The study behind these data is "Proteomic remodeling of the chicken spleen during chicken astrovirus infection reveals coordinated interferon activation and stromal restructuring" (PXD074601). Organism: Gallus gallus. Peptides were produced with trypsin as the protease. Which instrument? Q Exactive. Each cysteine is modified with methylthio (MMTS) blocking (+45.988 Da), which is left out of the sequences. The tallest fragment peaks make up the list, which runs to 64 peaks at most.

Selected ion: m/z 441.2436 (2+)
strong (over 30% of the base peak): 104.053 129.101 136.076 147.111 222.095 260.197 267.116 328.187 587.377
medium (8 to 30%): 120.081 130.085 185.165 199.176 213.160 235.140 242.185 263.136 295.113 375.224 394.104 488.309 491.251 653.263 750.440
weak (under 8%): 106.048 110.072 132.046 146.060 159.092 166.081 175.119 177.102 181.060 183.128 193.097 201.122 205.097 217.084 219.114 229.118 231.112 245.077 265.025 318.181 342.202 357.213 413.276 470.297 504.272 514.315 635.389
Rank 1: MYVLDLK
Reliability: secure, 98%
Mods: none; Chemical formula: C41H68N8O11S; Error: -0.2 ppm; Backbone bonds with an ion: 6 of 6
Fragment annotation:
ion	m/z
immonium M	104.053
y1-H2O	129.101
y1-NH3	130.085
immonium Y	136.076
y1	147.111
internal VL-CO	185.165
internal LD-CO	201.122
internal VL	213.160
internal LD	229.118
y2-H2O	242.185
y2	260.197
a2	267.116
b2	295.113
internal VLD	328.187
internal LDL	342.202
y3-H2O	357.213
y3	375.224
y4-H2O	470.297
y4	488.309
internal YVLD	491.251
y5	587.377
y6	750.440